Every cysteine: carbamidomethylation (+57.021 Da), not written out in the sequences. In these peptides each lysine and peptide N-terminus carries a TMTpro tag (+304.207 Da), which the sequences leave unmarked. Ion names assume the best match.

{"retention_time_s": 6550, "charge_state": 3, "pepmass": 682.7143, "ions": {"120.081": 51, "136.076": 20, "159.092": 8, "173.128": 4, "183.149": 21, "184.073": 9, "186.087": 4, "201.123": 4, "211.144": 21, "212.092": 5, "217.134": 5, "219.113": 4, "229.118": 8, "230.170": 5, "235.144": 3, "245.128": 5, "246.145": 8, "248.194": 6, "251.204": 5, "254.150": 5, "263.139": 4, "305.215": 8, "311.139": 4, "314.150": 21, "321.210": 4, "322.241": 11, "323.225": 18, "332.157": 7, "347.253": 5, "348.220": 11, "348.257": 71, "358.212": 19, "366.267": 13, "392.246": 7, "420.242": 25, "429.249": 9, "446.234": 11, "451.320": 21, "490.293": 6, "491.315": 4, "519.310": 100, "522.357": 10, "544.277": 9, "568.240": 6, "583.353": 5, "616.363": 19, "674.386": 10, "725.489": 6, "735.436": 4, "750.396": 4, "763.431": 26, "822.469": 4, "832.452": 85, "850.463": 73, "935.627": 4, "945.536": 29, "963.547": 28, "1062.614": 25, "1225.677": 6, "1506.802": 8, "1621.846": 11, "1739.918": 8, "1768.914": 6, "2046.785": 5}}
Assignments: 120.08 immonium F | 136.08 immonium Y | 173.13 int. SI-CO | 183.15 int. PL-CO | 186.09 int. AN | 201.12 int. SI | 211.14 int. PL | 217.13 int. PF-CO | 219.11 int. FA | 229.12 y2-NH3 | 235.14 int. VY-CO | 245.13 int. PF | 246.15 y2 | 263.14 int. VY | 305.22 cleaved tag | 311.14 int. YF | 358.21 int. FPL | 392.25 a1 | 420.24 b1 | 429.25 int. PLFA | 491.32 a2 | 519.31 b2 | 616.36 b3 | 674.39 y6 | 735.44 a4 | 763.43 b4 | 822.47 a5 | 832.45 b5-H2O | 850.46 b5 | 945.54 b6-H2O | 963.55 b6 | 1062.61 b7 | 1225.68 b8
Sequences that fit: {"DVPFSIVYFPLFANL": "very high, 99%"}
Modified residues: only the fixed ones
Elemental formula: C96[13C]7H149N17[15N]2O24
Precursor mass error: +0.6 ppm
Cleavages seen: 10 of 14
Protein: Mitochondrial glutamate carrier 1 (Slc25a22, A0A0G2K5L2)
Cleavage: one end was not made by the enzyme
Order not shown by the fragments: P10-A13, N14-L15

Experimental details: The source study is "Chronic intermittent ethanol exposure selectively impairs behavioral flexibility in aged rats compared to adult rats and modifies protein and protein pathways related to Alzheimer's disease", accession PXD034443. The sample was taken from Rattus norvegicus. Sample conditions: material: hippocampus; time: aged (70 weeks old at start); tmt mix: ethanol gavage and water gavage rats; fraction: 22. For digestion, trypsin was used. Acquisition was done on Q Exactive HF.